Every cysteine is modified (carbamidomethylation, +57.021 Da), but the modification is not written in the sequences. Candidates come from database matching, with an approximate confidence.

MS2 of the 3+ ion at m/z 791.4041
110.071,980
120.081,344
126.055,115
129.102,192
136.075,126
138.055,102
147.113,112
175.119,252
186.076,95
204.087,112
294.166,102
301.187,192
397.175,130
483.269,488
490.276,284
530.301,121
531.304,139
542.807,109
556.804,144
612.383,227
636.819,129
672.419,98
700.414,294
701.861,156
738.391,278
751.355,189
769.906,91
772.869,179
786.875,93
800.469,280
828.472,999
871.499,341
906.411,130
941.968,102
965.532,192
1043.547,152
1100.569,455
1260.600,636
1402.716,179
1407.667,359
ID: RFSVPLQHFCGGDASTPIQVR
P(correct): 99%
Other contenders: none found
Mods: only the fixed ones
Chemical formula: C104H162N32O30S
Monoisotopic mass: 2371.1855 Da
Error: +2.1 ppm
Backbone bonds with an ion: 12 of 20
Assignments: immonium H 110.071, immonium F 120.081, y1 175.119, b5++ 294.166, b8++ 483.269, b4 490.276, b9++ 556.804, y5 612.383, b10++ 636.819, a6 672.419, b6 700.414, b13++ 751.355, y14++ 772.869, b14++ 786.875, y7 800.469, b7 828.472, y8 871.499, y17++ 941.968, b8 965.532, y10 1043.547, y11 1100.569, y12 1260.600, y13 1407.667

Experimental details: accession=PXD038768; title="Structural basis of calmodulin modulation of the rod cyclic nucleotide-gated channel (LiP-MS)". The sample material stems from Bos taurus. The sample: material: rod outer segment membranes. Cleavage enzyme: trypsin. Mass spectrometer: Orbitrap Exploris 480. Fragmentation method: HCD.